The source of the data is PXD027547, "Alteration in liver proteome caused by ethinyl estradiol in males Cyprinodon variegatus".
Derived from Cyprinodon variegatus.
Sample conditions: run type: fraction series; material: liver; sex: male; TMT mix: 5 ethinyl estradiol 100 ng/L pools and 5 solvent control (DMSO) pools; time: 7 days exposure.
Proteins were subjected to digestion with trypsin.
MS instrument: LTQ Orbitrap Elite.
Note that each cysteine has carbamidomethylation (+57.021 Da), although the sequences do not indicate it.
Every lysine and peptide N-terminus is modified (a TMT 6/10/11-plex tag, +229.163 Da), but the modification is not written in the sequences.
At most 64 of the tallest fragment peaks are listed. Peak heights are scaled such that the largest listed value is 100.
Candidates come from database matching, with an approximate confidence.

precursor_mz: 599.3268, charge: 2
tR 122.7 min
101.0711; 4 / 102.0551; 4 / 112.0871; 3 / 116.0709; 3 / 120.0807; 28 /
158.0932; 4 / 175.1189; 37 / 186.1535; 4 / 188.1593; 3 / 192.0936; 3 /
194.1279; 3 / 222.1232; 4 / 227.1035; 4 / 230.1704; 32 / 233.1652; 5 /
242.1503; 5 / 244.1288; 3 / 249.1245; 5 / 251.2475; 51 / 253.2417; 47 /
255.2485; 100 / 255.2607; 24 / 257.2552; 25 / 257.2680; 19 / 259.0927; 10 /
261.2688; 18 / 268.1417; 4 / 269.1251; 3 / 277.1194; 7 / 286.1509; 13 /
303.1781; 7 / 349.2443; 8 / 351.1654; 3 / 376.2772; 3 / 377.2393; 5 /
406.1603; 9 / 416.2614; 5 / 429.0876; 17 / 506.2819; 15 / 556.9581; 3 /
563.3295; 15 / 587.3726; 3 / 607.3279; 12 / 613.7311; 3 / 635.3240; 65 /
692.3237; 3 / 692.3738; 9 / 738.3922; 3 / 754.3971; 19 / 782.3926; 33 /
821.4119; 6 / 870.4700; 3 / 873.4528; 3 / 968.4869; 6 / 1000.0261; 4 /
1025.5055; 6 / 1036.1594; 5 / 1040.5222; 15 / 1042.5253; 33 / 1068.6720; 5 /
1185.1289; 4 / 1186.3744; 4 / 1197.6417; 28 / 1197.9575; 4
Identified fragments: Q immonium (101.0711), E immonium (102.0551), R-NH3 immonium (112.0871), F immonium (120.0807), y1-NH3 (158.0932), y1 (175.1189), intact tag (230.1704), a1 (349.2443), b1 (377.2393), int. EEF (406.1603), y3 (416.2614), b2 (506.2819), y4 (563.3295), a3 (607.3279), b3 (635.3240), y5 (692.3738), a4 (754.3971), b4 (782.3926), y6 (821.4119), precursor (1197.6417)
Likeliest peptide: FEEFQLR
Assignment confidence: 0.60
Competing matches: FEEFLQR [0.40]
The peaks leave doubt about the order of one residue pair.